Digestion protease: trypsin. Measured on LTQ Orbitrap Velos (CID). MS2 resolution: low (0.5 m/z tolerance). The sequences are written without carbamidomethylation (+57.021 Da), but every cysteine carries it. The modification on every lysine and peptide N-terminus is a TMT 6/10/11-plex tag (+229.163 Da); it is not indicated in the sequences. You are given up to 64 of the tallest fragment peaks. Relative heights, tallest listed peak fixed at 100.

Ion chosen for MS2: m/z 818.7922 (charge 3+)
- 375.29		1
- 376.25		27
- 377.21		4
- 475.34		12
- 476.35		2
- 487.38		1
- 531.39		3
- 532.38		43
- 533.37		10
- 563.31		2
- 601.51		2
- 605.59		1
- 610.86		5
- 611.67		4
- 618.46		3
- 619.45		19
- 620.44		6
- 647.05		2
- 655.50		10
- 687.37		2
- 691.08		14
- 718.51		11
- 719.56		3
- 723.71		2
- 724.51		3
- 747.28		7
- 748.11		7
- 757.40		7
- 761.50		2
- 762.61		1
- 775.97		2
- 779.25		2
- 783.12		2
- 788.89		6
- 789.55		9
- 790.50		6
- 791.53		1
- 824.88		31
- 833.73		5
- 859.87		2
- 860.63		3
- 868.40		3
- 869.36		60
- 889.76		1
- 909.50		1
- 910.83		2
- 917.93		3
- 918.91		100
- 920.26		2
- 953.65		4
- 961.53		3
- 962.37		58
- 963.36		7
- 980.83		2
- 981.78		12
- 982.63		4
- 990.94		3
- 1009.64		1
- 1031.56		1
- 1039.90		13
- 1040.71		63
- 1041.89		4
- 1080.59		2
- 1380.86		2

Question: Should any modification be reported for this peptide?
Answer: Nope.

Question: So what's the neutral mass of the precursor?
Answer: 2453.355 Da, found by subtracting 1.00728 from the m/z and multiplying the difference by 3.

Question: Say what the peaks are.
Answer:
y1	376.25
y2	475.34
y3	532.38
y4	619.45
y5	718.51
y6	789.55
y7	860.63
y8	961.53
y14++	723.71
y16++	824.88
b3	563.31
b8	1080.59
b11++	655.50
b12++	691.08
b16++	869.36
b17++	918.91
b18++	962.37
b20++	1039.90
y4-H2O	601.51
b10-H2O++	610.86
b19-H2O++	981.78
y1 iso1	377.21
y2 iso1	476.35
y3 iso1	533.37
y4 iso1	620.44
y5 iso1	719.56
y6 iso1	790.50

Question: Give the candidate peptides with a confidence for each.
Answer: ADFPFTTATGAALTAAVSGVK [99%]

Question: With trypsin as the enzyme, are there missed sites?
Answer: None were missed.